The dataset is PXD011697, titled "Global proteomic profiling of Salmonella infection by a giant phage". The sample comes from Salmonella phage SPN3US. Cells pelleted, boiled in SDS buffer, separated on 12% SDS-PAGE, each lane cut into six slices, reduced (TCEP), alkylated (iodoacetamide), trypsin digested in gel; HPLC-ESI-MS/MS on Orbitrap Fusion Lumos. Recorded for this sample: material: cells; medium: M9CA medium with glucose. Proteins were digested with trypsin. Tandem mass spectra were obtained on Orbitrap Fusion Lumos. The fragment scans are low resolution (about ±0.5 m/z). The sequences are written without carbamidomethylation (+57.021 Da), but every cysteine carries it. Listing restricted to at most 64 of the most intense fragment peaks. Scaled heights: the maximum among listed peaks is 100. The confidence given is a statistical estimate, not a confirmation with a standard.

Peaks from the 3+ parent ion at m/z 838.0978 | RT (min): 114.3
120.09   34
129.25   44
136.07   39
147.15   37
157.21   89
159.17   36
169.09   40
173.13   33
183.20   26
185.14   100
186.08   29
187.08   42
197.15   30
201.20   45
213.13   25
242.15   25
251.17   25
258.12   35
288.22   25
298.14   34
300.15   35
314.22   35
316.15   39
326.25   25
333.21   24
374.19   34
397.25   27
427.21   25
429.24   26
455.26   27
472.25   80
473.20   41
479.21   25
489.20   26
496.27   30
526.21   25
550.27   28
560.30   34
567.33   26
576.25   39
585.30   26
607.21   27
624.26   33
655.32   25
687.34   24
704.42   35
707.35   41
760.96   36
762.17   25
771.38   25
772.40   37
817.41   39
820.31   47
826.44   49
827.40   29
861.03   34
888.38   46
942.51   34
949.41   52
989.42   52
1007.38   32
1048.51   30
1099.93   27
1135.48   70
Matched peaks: 147.15 y1 +K, 374.19 y3 +VK, 489.20 y4 +D, 560.30 y5 +A, 707.35 y6 +F, 820.31 y7 +L, 949.41 y8 +E, 1048.51 y9 +V, 1135.48 y10 +S, 760.96 y14++, 861.03 y16++ +TV, 942.51 y17++ +Y, 1007.38 y18++ +E, 1099.93 y20++ +GE, 185.14 b2 +LA, 314.22 b3 +E, 120.09 imm. F, 136.07 imm. Y
Suggested sequence: LAEGEEYTVGQSISVELFADVKK - 99%
Modified residues: none | Share of listed intensity explained: 32% | Bonds covered: 15 of 22 | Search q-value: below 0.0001 | Precursor neutral mass: 2511.272 Da